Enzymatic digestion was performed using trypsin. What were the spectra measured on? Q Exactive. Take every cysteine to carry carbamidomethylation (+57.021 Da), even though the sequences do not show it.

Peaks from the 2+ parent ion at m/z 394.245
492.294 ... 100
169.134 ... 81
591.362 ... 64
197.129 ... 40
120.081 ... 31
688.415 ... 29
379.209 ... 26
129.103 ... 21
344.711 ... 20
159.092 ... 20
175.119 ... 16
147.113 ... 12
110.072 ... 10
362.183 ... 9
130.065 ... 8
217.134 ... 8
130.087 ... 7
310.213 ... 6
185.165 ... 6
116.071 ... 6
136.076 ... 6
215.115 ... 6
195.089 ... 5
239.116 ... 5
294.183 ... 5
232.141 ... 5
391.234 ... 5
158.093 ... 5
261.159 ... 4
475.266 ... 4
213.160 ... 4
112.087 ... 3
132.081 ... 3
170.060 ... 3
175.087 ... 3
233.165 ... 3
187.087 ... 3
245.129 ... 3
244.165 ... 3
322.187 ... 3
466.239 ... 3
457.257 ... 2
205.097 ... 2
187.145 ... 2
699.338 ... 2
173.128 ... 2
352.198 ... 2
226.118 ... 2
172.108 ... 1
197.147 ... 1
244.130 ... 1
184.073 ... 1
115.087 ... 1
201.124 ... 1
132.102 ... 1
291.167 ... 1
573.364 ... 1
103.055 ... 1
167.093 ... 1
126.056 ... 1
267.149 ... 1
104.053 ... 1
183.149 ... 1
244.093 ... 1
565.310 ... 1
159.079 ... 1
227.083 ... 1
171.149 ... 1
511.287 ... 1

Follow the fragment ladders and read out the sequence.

The precursor m/z of 394.245 at charge 2+ translates to a neutral mass of 786.475 Da.

y ladder as read from the C-terminus, with water plus a proton (19.018) as the base:
y1 175.119: +156.101 = R
y2 232.141: +57.022 = G
y3 379.209: +147.068 = F
y4 492.294: +113.085 = L/I
y5 591.362: +99.068 = V
y6 688.415: +97.053 = P
Delta (MH+ - last y): 99.07 = V

The peptide matched here is VPVLFGR; its mass is calculated as 786.475 Da. These steps cannot tell L from I.

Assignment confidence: 0.99
Fragment annotation: 112.09 (immonium R-NH3), 120.08 (immonium F), 158.09 (y1-NH3), 169.13 (a2), 175.12 (y1), 185.17 (internal-VL-CO), 197.13 (b2), 205.10 (internal-FG), 213.16 (internal-VL), 215.12 (y2-NH3), 232.14 (y2), 233.17 (internal-LF-CO), 261.16 (internal-LF), 310.21 (internal-PVL), 344.71 (y6²⁺), 362.18 (y3-NH3), 379.21 (y3), 475.27 (y4-NH3), 492.29 (y4), 591.36 (y5), 688.42 (y6)